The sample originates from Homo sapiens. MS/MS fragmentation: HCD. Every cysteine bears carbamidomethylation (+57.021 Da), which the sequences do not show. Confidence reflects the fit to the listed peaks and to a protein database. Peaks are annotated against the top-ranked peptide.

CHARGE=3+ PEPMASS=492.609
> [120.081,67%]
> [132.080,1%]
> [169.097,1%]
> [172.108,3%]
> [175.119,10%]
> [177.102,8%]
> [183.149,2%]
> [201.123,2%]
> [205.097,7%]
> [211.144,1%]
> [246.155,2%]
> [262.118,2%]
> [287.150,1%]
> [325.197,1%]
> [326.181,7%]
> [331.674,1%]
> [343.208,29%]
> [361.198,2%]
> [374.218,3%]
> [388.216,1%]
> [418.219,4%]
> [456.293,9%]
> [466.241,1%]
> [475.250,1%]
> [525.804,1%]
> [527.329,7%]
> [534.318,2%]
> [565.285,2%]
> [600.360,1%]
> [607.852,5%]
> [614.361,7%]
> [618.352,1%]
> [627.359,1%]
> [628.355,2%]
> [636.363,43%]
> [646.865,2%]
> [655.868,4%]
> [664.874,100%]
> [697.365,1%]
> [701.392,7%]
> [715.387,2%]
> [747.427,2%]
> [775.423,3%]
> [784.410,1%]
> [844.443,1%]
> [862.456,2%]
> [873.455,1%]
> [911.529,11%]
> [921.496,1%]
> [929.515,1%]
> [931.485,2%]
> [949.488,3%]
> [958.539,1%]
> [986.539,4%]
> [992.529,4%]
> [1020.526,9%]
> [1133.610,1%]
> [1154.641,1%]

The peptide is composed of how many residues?
Number of residues: 14.

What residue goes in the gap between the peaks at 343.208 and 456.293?
The interval measures 113.085 and matches leucine or isoleucine (L/I), residue mass 113.084.

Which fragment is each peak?
y1: 175.12
y2: 246.16
y3: 343.21
y3 2+: 172.11
y4: 456.29
y5: 527.33
y6: 614.36
y7: 701.39
y9: 911.53
y10 2+: 534.32
y11 2+: 607.85
y12 2+: 636.36
y13 2+: 664.87
b2: 205.10
b3: 262.12
b5: 565.29
b6 2+: 331.67
b7: 775.42
b7 2+: 388.22
b8: 862.46
b9: 949.49
b9 2+: 475.25
b10: 1020.53
b11: 1133.61
y3-H2O: 325.20
y3-NH3: 326.18
y10-NH3 2+: 525.80
y12-H2O 2+: 627.36
y13-H2O 2+: 655.87
b8-H2O: 844.44
b9-H2O: 931.49
b9-H2O 2+: 466.24
a2: 177.10
a7: 747.43
a9: 921.50
a10: 992.53
int(PA): 169.10
int(PL-CO): 183.15
int(LS): 201.12
int(PL): 211.14
int(GFR): 361.20
int(GGFR): 418.22
imm. F: 120.08

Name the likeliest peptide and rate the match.
FGGFRPLSSALPAR
Confidence in the match: very high, 99%

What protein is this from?
Zinc finger protein 219 (ZNF219, Q9P2Y4), residues 404 to 417.

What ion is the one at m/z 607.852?
What appears at m/z 607.852 is y11 2+, namely the last 11 residues (FRPLSSALPAR), charge 2+.